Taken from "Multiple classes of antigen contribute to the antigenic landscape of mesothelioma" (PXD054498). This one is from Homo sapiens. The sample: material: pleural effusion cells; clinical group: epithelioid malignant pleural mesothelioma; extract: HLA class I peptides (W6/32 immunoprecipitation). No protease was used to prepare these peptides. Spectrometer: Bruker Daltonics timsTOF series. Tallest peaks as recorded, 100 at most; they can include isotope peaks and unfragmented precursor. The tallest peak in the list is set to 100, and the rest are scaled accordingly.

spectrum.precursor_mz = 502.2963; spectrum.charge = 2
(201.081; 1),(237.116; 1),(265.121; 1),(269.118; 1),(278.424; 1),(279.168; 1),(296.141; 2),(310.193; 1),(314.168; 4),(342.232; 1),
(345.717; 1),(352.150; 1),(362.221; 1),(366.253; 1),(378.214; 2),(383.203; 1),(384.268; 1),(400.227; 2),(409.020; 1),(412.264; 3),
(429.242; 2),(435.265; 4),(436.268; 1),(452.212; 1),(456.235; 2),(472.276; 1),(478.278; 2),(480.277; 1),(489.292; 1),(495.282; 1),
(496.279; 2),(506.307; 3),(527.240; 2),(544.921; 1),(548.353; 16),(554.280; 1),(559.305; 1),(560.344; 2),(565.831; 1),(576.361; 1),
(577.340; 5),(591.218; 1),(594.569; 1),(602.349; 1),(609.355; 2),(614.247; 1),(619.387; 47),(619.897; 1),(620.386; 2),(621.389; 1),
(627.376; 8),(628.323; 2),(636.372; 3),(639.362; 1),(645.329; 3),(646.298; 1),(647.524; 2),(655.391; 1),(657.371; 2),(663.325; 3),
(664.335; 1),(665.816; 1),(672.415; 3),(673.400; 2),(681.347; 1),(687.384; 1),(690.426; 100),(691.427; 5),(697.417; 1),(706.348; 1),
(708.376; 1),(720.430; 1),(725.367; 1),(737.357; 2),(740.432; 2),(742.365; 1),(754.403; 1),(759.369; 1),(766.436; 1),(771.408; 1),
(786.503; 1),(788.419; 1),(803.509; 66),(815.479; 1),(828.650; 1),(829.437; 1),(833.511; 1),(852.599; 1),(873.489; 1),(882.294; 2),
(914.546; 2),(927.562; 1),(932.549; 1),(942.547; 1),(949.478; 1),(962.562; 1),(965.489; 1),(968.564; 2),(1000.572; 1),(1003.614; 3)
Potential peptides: {"AEIAALRFL": "99%"}
PTMs: none
Theoretical neutral mass: 1002.5862 Da
Mass error: -8.1 ppm
Intensity explained: 68%
Bond coverage: 7 of 8
Protein: Vacuolar protein sorting-associated protein 33A (VPS33A, Q96AX1)
Organism: Homo sapiens
Order not fixed by the main ion series: F8-L9
Peak assignments: 201.08 b2; 279.17 y2; 310.19 y5++; 314.17 b3; 345.72 y6++; 412.26 int(AALR); 435.27 y3; 436.27 y3 13C; 456.24 b5; 548.35 y4; 602.35 y5-NH3; 619.39 y5; 620.39 y5 13C; 621.39 y5 13C2; 673.40 y6-NH3; 690.43 y6; 691.43 y6 13C; 803.51 y7; 914.55 y8-H2O; 932.55 y8